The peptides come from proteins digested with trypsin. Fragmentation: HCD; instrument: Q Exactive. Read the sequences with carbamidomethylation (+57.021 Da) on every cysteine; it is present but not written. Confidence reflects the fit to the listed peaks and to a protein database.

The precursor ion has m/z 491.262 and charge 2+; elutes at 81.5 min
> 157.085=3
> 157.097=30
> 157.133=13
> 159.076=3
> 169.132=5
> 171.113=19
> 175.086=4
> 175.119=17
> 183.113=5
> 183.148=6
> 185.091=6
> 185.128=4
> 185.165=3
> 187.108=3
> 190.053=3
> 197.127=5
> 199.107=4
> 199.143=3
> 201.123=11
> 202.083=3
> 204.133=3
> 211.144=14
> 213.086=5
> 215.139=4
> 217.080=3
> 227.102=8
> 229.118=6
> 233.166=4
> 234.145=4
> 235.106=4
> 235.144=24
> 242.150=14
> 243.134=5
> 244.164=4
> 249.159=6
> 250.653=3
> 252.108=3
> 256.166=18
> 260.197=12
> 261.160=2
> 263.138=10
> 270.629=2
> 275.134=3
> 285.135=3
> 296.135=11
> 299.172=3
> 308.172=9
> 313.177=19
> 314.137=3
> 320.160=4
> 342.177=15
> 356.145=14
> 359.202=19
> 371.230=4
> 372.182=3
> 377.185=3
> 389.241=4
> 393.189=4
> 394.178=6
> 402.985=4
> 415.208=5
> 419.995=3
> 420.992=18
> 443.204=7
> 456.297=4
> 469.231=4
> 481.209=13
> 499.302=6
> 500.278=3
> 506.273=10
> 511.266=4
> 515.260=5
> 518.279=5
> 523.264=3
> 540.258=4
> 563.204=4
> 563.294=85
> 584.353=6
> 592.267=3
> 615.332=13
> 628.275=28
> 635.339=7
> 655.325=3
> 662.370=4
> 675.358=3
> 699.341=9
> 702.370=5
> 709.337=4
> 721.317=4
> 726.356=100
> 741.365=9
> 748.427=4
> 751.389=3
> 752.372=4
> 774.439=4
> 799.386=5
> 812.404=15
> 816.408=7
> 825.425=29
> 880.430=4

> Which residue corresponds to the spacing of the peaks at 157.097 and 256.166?
The gap comes to 99.069. The residue that fits is valine (V), residue mass 99.068.

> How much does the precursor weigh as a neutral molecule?
The calculation (m/z − 1.00728) × 2 returns 980.509 Da.

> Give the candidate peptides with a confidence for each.
GVVYGFPSR, probability 0.99

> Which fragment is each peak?
y6 at 726.356 | y5 at 563.294 | b2 at 157.097 | y7 at 825.425 | y3 at 359.202 | b3 at 256.166 | y1 at 175.119 | y3-NH3 at 342.177 | y4 at 506.273 | VYG internal at 320.160 | y6-NH3 at 709.337